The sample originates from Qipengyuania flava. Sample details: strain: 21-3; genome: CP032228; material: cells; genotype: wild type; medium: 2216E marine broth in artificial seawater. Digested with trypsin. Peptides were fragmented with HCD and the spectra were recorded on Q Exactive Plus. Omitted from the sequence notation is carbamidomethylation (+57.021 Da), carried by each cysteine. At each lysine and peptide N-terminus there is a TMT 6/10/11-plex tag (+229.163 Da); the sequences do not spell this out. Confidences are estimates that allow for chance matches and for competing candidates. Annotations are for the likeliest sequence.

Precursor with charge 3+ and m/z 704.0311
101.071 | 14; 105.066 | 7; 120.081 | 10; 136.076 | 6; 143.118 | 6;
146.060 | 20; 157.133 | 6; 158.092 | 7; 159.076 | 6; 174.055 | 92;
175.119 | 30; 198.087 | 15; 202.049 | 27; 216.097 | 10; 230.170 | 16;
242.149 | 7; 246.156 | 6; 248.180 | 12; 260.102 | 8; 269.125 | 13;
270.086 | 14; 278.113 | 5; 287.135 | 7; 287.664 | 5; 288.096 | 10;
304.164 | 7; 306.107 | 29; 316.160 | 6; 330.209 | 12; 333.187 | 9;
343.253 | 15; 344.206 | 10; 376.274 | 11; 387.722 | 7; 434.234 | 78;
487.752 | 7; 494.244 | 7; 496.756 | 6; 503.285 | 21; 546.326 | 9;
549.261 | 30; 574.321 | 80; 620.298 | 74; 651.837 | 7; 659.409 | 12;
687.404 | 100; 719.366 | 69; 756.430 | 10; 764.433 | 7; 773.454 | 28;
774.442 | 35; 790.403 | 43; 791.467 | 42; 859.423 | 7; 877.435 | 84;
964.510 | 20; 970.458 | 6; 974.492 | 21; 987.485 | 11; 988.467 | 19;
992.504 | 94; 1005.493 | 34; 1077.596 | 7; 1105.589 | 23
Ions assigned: 175.119: y1+ +R | 246.156: y2+ +A | 333.187: y3+ +S | 434.234: y4+ +T | 549.261: y5+ +D | 620.298: y6+ +A | 719.366: y7+ +V | 790.403: y8+ +A | 877.435: y9+ +S | 1005.493: y10+ +Q | 343.253: b1+ +I | 503.285: b2+ +C | 574.321: b3+ +A | 687.404: b4+ +I | 774.442: b5+ +S | 992.504: b6+ +W(+31.99) | 1105.589: b7+ +I | 158.092: y1-NH3+ | 316.160: y3-NH3+ | 859.423: y9-H2O+ | 987.485: y10-H2O+ | 988.467: y10-NH3+ | 494.244: y10-H2O++ | 756.430: b5-H2O+ | 974.492: b6-H2O+ | 546.326: a3+ | 659.409: a4+ | 964.510: a6+ | 1077.596: a7+ | 159.076: int. SA | 198.087: int. QS-H2O | 216.097: int. QS | 242.149: int. IQ | 269.125: int. QSA-H2O | 278.113: int. SW(+31.99)-CO | 287.135: int. QSA | 288.096: int. SW(+31.99)-H2O | 306.107: int. SW(+31.99) | 101.071: imm. Q | 230.170: whole tag
Peptide call: ICAISW(+31.99)IQSAVADTSAR, highly likely, 90%
Mods: dioxidation on W6
Molecular formula: C87[13C]4H149N24[15N]O30S
Calculated mass: 2109.0727 Da
Mass error: -0.6 ppm
Matched intensity: 75%
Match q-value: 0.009
Residues whose order the peaks leave open: none